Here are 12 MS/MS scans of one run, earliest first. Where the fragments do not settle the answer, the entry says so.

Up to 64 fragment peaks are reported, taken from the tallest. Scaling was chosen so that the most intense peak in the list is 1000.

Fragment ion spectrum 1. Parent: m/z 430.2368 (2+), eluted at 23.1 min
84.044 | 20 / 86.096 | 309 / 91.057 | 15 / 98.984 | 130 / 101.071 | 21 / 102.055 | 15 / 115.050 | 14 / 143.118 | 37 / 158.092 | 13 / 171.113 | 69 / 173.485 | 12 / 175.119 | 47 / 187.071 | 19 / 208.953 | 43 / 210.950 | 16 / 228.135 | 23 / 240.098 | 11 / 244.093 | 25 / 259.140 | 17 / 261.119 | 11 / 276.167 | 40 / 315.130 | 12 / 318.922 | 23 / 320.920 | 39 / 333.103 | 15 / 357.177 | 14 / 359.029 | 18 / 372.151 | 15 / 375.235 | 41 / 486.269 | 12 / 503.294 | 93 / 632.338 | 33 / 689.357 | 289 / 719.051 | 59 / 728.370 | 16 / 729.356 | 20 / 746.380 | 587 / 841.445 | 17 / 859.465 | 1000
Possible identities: no reliable match

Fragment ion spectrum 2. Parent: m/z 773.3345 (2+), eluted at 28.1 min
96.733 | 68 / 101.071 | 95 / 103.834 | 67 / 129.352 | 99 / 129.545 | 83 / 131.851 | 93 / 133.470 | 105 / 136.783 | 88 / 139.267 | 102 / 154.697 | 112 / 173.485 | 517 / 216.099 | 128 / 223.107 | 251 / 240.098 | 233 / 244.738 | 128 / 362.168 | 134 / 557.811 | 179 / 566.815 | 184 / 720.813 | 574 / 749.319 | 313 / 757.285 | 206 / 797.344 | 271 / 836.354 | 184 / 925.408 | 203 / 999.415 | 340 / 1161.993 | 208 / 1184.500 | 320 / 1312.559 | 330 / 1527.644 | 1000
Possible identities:
1. SYGGQQQSYGQQQS, 90%
Chemical formula: C63H92N20O26 | Organism: Homo sapiens
Identified fragments: Q immonium at 101.071, y2-H2O at 216.099, a2 at 223.107, y3 at 362.168, b7 at 749.319, y7 at 797.344, b8 at 836.354, y8 at 925.408, b9 at 999.415, b11 at 1184.500, b12 at 1312.559

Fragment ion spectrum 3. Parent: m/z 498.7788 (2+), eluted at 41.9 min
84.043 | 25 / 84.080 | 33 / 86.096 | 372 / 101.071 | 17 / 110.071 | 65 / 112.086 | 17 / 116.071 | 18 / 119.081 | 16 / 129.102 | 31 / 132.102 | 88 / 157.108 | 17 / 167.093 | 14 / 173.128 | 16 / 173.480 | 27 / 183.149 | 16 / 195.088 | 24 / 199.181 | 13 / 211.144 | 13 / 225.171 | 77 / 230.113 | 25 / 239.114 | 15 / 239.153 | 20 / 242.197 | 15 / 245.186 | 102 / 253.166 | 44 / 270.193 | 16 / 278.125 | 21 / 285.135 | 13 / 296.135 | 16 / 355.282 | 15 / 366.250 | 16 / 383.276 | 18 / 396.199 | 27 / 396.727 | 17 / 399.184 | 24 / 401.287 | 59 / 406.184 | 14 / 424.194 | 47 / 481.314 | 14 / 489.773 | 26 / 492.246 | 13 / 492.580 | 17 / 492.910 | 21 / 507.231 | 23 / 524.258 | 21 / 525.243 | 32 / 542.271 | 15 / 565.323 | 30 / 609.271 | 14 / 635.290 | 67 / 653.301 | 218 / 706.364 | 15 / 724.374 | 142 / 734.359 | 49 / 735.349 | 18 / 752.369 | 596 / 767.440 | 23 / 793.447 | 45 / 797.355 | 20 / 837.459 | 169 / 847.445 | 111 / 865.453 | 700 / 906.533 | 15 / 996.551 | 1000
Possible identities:
1. TQGHTQVLI, 95%
Chemical formula: C43H73N13O14 | Organism: Homo sapiens
Identified fragments: Q-NH3 immonium at 84.043, L/I immonium at 86.096, Q immonium at 101.071, H immonium at 110.071, y1 at 132.102, internal GH-CO at 167.093, internal GH at 195.088, b2 at 230.113, internal HT at 239.114, y2 at 245.186, internal GHT-H2O at 278.125, internal GHT at 296.135, a4 at 396.199, b4-H2O at 406.184, b4 at 424.194, parent-H2O++ at 489.773, b5-H2O at 507.231, b5 at 525.243, b6-H2O at 635.290, b6 at 653.301, a7 at 724.374, b7-H2O at 734.359, b7-NH3 at 735.349, b7 at 752.369, y7 at 767.440, a8 at 837.459, b8-H2O at 847.445, b8 at 865.453, parent at 996.551

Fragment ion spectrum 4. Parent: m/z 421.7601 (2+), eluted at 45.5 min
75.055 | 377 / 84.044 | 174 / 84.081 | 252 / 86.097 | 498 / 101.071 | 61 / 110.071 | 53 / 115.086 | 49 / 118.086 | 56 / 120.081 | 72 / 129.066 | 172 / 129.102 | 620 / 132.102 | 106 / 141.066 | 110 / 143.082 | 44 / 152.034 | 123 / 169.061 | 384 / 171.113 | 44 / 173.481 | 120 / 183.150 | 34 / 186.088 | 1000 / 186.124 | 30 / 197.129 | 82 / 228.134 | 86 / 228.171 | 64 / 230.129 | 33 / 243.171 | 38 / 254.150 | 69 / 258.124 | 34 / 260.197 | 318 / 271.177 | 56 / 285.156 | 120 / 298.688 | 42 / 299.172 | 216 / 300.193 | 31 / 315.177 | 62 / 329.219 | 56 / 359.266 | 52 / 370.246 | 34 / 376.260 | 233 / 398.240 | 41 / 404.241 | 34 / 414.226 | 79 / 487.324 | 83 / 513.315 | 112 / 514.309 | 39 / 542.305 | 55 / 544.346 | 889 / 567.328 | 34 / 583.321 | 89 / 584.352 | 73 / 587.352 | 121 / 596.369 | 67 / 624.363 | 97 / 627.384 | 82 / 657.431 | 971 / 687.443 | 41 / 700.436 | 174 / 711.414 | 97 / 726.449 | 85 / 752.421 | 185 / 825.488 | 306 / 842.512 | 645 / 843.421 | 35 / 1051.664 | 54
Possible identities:
1. GQIGGAVKL, 95%
Chemical formula: C37H67N11O11 | Organism: Homo sapiens
Identified fragments: Q-NH3 immonium at 84.044, K-NH3 immonium at 84.081, L/I immonium at 86.097, Q immonium at 101.071, internal GA at 129.066, y1 at 132.102, b2-NH3 at 169.061, internal IG at 171.113, b2 at 186.088, internal IGG at 228.134, internal VK at 228.171, y2-NH3 at 243.171, y2 at 260.197, a3 at 271.177, internal GGAV at 285.156, b3 at 299.172, y7++ at 329.219, y3 at 359.266, y5 at 487.324, y6 at 544.346, b7 at 583.321, y7 at 657.431, b8 at 711.414, parent at 842.512

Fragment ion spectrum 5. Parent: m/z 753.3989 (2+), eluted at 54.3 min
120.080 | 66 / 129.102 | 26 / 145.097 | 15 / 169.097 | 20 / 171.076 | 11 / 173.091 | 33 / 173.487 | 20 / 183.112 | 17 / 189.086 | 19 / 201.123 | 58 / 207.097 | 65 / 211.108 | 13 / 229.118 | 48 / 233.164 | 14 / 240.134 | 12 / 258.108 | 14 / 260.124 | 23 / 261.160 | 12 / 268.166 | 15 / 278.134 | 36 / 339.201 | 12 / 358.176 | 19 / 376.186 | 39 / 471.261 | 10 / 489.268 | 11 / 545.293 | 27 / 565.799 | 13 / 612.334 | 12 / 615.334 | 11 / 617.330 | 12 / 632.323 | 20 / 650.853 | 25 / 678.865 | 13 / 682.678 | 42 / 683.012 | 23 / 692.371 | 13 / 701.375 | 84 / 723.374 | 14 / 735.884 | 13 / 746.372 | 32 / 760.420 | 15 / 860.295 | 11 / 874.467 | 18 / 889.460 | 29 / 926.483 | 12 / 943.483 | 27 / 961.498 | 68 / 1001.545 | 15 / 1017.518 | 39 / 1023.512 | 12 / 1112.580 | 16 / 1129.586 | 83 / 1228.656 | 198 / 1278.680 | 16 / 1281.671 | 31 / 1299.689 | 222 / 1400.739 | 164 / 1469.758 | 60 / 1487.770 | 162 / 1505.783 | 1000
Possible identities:
1. EVFLQEKSPAVATS, 99%
Chemical formula: C67H108N16O23 | Organism: Homo sapiens
Identified fragments: F immonium at 120.080, internal AT-CO at 145.097, internal PA at 169.097, internal AT at 173.091, y2-H2O at 189.086, a2 at 201.123, y2 at 207.097, b2-H2O at 211.108, b2 at 229.118, internal FL-CO at 233.164, internal QE at 258.108, y3-H2O at 260.124, internal FL at 261.160, internal PAV at 268.166, y3 at 278.134, internal PAVA at 339.201, b3-H2O at 358.176, b3 at 376.186, b4-H2O at 471.261, b4 at 489.268, y6 at 545.293, y11++ at 565.799, b5 at 617.330, y7 at 632.323, b6 at 746.372, y8 at 760.420, b7 at 874.467, y9 at 889.460, b8-H2O at 943.483, b8 at 961.498, y10 at 1017.518, b10 at 1129.586, b11 at 1228.656, b12-H2O at 1281.671, b12 at 1299.689, b13 at 1400.739, parent at 1505.783

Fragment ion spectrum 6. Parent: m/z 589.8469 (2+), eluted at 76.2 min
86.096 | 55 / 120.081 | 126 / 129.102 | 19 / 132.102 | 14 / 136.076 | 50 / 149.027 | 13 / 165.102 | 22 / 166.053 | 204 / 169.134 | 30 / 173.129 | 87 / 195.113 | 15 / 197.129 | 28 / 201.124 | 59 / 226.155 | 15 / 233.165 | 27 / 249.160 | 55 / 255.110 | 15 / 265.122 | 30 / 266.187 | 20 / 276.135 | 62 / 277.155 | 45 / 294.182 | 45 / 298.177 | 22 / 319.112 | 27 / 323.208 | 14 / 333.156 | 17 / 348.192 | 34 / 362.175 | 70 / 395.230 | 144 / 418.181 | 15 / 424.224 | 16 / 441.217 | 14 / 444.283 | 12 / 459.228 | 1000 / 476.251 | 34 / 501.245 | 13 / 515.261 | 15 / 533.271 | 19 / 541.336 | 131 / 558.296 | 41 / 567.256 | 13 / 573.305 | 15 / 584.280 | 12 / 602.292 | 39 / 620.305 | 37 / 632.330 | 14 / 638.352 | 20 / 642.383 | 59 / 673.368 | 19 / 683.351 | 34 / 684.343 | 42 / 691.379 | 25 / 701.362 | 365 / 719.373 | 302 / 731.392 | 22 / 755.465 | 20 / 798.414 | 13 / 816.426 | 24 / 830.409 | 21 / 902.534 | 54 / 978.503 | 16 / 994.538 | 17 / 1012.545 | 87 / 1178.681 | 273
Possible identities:
1. YLFITPPKTV, 95%
Chemical formula: C59H91N11O14 | Organism: Homo sapiens
Identified fragments: L/I immonium at 86.096, F immonium at 120.081, Y immonium at 136.076, y2-H2O at 201.124, a2 at 249.160, b2 at 277.155, b3 at 424.224, y4 at 444.283, y5 at 541.336, b5 at 638.352, y6 at 642.383, y7 at 755.465, y8 at 902.534, parent at 1178.681
Probable co-eluting peptide: SLFQGSVPPVM[Oxidation]/2 at m/z 589.30, with y1 at 166.053, y2 at 265.122, b3 at 348.192, y3 at 362.175, y4 at 459.228, b4 at 476.251, b5 at 533.271, y5 at 558.296, b6 at 620.305, b7 at 719.373, b8 at 816.426, y8 at 830.409, b10 at 1012.545

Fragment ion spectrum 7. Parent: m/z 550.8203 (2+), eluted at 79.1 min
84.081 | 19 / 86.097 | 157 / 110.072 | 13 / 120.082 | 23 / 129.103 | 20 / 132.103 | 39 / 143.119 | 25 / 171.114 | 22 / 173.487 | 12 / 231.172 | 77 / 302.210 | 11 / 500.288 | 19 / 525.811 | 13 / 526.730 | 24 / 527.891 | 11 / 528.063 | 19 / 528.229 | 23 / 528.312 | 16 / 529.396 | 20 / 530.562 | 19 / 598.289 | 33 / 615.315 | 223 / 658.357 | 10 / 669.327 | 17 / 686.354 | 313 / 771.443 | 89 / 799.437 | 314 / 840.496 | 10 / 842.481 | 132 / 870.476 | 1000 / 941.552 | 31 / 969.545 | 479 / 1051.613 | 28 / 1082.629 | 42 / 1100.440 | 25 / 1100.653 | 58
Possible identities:
1. RTIEDAIAVL, 98%
Chemical formula: C48H85N13O16 | Organism: Homo sapiens
Identified fragments: L/I immonium at 86.097, y1 at 132.103, internal AV-CO at 143.119, internal AV at 171.114, y2 at 231.172, y3 at 302.210, b4 at 500.288, b5-NH3 at 598.289, b5 at 615.315, a6 at 658.357, b6-NH3 at 669.327, b6 at 686.354, a7 at 771.443, b7 at 799.437, a8 at 842.481, b8 at 870.476, a9 at 941.552, b9 at 969.545

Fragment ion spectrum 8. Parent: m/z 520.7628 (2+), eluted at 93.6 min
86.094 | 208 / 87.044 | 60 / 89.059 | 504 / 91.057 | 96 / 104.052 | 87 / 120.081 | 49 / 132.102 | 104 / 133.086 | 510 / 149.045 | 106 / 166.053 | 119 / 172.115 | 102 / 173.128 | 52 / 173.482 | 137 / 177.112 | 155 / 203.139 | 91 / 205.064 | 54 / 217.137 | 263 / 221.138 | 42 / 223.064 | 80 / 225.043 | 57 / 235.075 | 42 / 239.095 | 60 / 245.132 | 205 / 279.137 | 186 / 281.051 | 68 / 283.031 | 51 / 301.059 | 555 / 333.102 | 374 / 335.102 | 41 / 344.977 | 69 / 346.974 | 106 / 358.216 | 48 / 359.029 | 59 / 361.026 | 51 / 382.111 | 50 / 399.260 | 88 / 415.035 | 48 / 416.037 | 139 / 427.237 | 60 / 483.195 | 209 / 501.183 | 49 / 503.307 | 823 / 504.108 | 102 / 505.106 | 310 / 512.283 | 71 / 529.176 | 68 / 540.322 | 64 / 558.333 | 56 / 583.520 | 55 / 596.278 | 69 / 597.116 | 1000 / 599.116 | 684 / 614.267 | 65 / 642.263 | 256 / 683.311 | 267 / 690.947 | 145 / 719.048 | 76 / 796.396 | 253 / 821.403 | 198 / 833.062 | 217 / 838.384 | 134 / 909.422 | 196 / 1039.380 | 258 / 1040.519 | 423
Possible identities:
1. MIIMDSFAL, 40%
2. another sequence or form, 60%
Identified fragments: M immonium at 104.052, F immonium at 120.081, y1 at 132.102, y2 at 203.139, a2 at 217.137, b2 at 245.132, b3 at 358.216, y6 at 683.311, y7 at 796.396, b7 at 838.384, b8 at 909.422, parent at 1040.519

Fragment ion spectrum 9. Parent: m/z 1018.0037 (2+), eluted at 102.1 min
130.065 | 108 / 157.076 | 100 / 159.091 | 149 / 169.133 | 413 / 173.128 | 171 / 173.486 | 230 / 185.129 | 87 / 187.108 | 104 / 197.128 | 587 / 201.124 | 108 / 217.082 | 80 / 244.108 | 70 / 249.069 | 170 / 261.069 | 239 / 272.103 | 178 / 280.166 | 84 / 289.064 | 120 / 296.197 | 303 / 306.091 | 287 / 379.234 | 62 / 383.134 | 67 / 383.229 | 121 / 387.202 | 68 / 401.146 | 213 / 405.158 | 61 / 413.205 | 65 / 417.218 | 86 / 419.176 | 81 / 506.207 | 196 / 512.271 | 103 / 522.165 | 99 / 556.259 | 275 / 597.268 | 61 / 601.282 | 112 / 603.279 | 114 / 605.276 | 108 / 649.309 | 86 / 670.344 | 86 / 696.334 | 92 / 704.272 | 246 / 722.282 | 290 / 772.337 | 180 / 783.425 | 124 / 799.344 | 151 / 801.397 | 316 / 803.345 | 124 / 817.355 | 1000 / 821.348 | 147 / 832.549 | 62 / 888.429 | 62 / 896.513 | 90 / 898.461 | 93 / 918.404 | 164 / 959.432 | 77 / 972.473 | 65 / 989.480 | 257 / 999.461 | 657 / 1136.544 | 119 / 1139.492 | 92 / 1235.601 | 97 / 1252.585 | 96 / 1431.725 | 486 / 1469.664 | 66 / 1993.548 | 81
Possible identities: unknown

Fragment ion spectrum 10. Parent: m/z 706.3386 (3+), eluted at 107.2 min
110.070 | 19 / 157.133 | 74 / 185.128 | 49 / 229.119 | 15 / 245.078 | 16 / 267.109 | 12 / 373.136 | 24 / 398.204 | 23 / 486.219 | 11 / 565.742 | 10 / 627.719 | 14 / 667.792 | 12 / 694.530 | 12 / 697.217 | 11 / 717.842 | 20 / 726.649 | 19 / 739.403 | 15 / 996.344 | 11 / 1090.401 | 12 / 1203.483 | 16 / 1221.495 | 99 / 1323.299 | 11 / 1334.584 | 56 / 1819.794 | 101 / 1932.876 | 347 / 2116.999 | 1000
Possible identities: no reliable match

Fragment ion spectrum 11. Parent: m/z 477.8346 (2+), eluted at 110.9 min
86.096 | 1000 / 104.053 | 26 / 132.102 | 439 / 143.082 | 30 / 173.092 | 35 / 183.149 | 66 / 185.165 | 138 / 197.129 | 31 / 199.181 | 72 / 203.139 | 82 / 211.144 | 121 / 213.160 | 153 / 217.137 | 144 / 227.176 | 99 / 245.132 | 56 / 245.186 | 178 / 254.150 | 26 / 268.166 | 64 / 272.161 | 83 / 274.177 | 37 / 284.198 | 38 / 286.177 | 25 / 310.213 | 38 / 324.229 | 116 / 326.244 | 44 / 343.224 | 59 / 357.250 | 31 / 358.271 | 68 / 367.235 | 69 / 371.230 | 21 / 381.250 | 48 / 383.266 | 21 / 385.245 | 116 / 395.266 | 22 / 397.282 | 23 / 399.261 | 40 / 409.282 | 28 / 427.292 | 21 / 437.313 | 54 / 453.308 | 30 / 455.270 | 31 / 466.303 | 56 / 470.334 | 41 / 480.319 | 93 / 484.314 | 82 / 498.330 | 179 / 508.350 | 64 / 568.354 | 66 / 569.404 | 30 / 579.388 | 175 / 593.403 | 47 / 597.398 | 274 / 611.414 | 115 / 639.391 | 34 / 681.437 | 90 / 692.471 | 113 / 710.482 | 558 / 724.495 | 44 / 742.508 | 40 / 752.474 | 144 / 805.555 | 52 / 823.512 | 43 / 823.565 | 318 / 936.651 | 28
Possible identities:
1. VLITAVLLL, 85%
2. VLLTAVLLL, 10%
These differ only by I and L, which have the same mass.
Chemical formula: C47H87N9O11
Identified fragments (top candidate): L/I immonium at 86.096, y1 at 132.102, internal TA at 173.092, a2 at 185.165, b2 at 213.160, y2-H2O at 227.176, y2 at 245.186, internal TAV-H2O at 254.150, internal ITA-H2O at 268.166, internal TAV at 272.161, internal AVL at 284.198, internal ITA at 286.177, b3 at 326.244, y3 at 358.271, internal ITAV at 385.245, internal AVLL at 397.282, internal LITA at 399.261, b4-H2O at 409.282, b4 at 427.292, a5 at 470.334, b5-H2O at 480.319, b5 at 498.330, a6 at 569.404, b6-H2O at 579.388, b6 at 597.398, y6-H2O at 611.414, b7-H2O at 692.471, b7 at 710.482, y7-H2O at 724.495, y7 at 742.508, b8-H2O at 805.555, b8 at 823.565

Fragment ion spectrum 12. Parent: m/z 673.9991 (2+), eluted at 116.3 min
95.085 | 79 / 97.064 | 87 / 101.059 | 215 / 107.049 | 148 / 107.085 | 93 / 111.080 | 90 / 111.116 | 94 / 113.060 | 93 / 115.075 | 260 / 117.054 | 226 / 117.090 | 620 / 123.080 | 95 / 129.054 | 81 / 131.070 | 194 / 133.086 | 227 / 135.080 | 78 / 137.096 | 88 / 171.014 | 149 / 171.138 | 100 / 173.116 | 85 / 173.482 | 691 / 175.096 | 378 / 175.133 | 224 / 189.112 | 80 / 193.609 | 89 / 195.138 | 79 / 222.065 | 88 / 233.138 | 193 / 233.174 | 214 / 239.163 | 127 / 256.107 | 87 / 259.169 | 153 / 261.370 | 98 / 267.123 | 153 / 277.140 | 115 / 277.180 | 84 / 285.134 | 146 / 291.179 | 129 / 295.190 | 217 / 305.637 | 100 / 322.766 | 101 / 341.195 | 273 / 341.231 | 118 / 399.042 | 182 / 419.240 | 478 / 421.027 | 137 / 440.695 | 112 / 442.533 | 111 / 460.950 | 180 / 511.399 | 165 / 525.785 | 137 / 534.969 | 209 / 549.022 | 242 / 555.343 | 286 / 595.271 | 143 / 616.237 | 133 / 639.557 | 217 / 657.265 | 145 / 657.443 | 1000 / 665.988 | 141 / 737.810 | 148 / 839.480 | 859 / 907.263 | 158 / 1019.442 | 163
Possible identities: none found

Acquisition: The sample was sourced from Homo sapiens. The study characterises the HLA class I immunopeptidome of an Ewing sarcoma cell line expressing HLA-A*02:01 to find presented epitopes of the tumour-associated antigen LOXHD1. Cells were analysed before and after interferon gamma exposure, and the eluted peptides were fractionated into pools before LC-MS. Conditions of this sample: run type: fraction series; strain: SK-N-MC expressing HLA-A*02:01; material: cells; health: Ewing sarcoma; treatment: untreated; extract: HLA class I peptides (bb7.2 immunoprecipitation); fraction: 7. Take into account that no protease digestion was applied to these peptides. Mass spectrometer used: Orbitrap Fusion.